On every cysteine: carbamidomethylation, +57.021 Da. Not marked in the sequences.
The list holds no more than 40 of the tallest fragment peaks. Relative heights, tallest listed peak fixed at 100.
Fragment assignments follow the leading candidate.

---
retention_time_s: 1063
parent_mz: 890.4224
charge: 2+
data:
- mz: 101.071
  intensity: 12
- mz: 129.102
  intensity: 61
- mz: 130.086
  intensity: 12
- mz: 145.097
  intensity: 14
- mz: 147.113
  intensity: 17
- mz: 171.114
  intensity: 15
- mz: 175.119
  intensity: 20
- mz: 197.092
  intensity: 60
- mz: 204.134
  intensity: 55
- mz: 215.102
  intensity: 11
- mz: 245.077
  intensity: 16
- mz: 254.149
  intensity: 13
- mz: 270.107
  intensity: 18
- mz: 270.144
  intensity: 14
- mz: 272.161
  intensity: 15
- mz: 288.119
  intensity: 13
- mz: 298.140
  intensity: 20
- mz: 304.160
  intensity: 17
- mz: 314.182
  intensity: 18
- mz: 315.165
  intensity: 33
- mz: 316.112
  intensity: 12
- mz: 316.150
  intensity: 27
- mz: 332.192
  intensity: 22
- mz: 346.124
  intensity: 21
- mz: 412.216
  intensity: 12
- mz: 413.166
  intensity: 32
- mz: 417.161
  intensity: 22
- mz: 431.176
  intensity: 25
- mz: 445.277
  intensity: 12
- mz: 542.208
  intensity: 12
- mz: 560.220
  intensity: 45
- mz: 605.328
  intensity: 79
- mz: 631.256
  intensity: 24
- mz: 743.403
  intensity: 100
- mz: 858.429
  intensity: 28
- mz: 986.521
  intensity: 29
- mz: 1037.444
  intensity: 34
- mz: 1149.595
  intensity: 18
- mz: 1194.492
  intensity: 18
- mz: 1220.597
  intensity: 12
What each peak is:
101.071  imm. Q
129.102  y1-H2O
130.086  y1-NH3
147.113  y1
197.092  b2-H2O
204.134  y2
215.102  b2
245.077  int DE
270.107  int ATD-H2O
288.119  int ATD
298.140  b3-H2O
314.182  y3-H2O
315.165  y3-NH3
316.112  int DEA
316.150  b3
332.192  y3
346.124  int TDE
412.216  int PSNL
413.166  b4-H2O
417.161  int ATDE
431.176  b4
445.277  y4
542.208  b5-H2O
560.220  b5
631.256  b6
743.403  y7
858.429  y8
986.521  y9
1037.444  b9
1149.595  y10
Likeliest peptide: [+42.0106]-TATDEAYKDPSNLQGK [confident]
Formula: C75H118N20O30
Share of listed intensity explained: 79%
Cleavages seen: 12 of 15
Neutral mass: 1778.830 Da
Residues whose order the peaks leave open: T1-A2, P10-N12

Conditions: The biological material was derived from Homo sapiens. Peptides were produced with trypsin as the protease. Fragmentation was done with HCD.